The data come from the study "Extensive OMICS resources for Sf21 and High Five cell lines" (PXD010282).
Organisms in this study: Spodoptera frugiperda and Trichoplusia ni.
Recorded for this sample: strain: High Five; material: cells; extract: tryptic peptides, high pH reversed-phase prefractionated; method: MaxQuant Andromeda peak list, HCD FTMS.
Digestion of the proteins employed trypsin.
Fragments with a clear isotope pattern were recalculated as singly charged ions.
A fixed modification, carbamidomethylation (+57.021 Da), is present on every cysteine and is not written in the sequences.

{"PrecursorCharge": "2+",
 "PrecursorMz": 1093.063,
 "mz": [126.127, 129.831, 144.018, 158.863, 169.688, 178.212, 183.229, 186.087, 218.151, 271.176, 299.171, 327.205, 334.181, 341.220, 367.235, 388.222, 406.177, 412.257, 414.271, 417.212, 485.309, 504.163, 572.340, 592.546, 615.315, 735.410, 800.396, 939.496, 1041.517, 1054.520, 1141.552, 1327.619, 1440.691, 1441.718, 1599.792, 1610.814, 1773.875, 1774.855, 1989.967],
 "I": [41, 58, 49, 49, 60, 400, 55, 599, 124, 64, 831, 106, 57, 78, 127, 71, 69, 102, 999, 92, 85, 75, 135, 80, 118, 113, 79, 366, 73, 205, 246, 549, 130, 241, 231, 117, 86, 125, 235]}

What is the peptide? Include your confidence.
#1 ANLLYGIIDASN(deam)GFYSAPVAK [99%]

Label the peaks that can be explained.
| m/z | ion |
|---|---|
| 414.271 | y4 |
| 299.171 | b3 |
| 186.087 | b2 |
| 1327.619 | y13 |
| 939.496 | y9 |
| 1141.552 | y11 |
| 1054.520 | y10 |
| 572.340 | y6 |
| 1440.691 | y14 |
| 218.151 | y2 |
| 615.315 | b6-NH3 |
| 1610.814 | y16 |
| 735.410 | y7 |
| 412.257 | b4 |
| 1773.875 | y17 |
| 485.309 | y5 |
| 341.220 | internal NLL |
| 271.176 | a3 |

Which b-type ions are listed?
b2, b3 and b4.

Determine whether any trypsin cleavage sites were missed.
No site was missed.